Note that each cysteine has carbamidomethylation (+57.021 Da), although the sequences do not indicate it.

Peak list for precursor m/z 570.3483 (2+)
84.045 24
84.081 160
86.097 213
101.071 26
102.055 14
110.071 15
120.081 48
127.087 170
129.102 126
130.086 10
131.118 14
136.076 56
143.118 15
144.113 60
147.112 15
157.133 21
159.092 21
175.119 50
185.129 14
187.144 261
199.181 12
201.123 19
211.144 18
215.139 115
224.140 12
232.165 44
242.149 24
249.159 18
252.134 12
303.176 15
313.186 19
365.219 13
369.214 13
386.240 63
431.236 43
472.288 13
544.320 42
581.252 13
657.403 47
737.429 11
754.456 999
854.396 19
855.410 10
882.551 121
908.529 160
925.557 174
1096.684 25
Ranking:
#1 TIK(carb)PLIQGAR [fairly high, 90%]
Modified residues: carbamylation on K3 | Theoretical neutral mass: 1138.6822 Da | Error: -0.2 ppm | Measured neutral mass: 1138.682 Da | Order taken from the database: T1-I2, G8-A9
Interpreted peaks: 84.045: immonium Q-NH3 | 86.097: immonium L/I | 101.071: immonium Q | 175.119: y1+ | 187.144: a2+ | 211.144: internal PL | 215.139: b2+ | 242.149: internal IQ | 303.176: y3+ | 369.214: b3-NH3+ | 386.240: b3+ | 431.236: y4+ | 544.320: y5+ | 657.403: y6+ | 737.429: y7-NH3+ | 754.456: y7+ | 908.529: y8-NH3+ | 925.557: y8+

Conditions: The origin of the sample is Pseudomonas aeruginosa BWHPSA046. Proteins were proteolysed with trypsin. Instrument: Q Exactive Plus. Charge deconvolution was applied to those fragments whose charge was readable.